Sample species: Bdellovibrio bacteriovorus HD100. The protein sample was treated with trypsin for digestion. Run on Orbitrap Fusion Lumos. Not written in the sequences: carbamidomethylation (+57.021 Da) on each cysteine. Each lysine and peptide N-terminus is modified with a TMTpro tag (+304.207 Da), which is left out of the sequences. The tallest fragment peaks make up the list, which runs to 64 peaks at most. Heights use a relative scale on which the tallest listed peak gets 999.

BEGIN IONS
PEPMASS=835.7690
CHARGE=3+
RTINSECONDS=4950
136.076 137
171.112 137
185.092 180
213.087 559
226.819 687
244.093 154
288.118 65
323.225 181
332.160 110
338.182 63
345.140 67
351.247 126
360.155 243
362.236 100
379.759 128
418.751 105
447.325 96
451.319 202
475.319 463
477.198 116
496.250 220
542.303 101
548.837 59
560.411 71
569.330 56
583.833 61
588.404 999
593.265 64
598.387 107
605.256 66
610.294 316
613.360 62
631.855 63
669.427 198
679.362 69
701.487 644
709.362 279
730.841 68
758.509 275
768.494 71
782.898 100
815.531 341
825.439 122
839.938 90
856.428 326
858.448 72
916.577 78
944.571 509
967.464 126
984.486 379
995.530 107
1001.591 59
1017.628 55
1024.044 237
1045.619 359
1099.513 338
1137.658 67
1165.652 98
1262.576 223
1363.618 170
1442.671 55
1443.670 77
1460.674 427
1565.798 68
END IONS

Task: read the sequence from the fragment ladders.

Precursor (3+) at m/z 835.7690: neutral mass 2504.285 Da.

y fragments, read from the C-terminus, starting with one water and one proton (19.018):
y2 338.182: +319.164 = a gap that could be R + Y
y4 496.250: +158.068 = a gap that could be A + S, or G + T
y5 610.294: +114.044 = N
y6 709.362: +99.068 = V
y7 856.428: +147.066 = F
y8 984.486: +128.058 = Q
y9 1099.513: +115.027 = D
y10 1262.576: +163.063 = Y
y11 1363.618: +101.042 = T
y12 1460.674: +97.056 = P
Remaining mass between the last y ion and MH+: 1044.62 = a stretch of undetermined residues

Beginning at a proton (1.007), read the b ions from the N-terminus:
b1 362.236: +361.229 = G with the terminal +304.21
b2 475.319: +113.083 = L/I
b3 588.404: +113.085 = L/I
b4 701.487: +113.083 = L/I
b5 758.509: +57.022 = G
b6 815.531: +57.022 = G
b7 944.571: +129.040 = E
b8 1045.619: +101.048 = T

These steps get as far as GLLLGGETPTYDQFVN(158.068 Da)(319.164 Da), leaving the gaps open. Each L may be isoleucine.

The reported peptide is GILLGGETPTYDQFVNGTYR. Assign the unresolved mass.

GT weighs 158.069, for the gap of 158.068.
YR weighs 319.164, for the gap of 319.164.
Calculated mass 2504.287 Da; observed 2504.285 Da.

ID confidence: near certain, 99%
Labelled peaks:
* 588.404 = b3
* 701.487 = b4
* 944.571 = b7
* 475.319 = b2
* 1460.674 = y12
* 984.486 = y8
* 1045.619 = b8
* 815.531 = b6
* 1099.513 = y9
* 856.428 = y7
* 610.294 = y5
* 709.362 = y6
* 758.509 = b5
* 1262.576 = y10
* 496.250 = y4
* 1363.618 = y11
* 244.093 = internal DQ
* 171.112 = internal LG
* 136.076 = Y immonium
* 967.464 = y8-NH3
* 477.198 = internal PTYD
* 362.236 = b1
* 447.325 = a2
* 916.577 = a7
* 1443.670 = y12-H2O M+1
* 560.411 = a3
* 730.841 = y12 2+
* 345.140 = internal GGET
* 605.256 = internal PTYDQ
* 288.118 = internal GET
* 593.265 = y5-NH3
* 338.182 = y2
* 1017.628 = a8
* 1442.671 = y12-H2O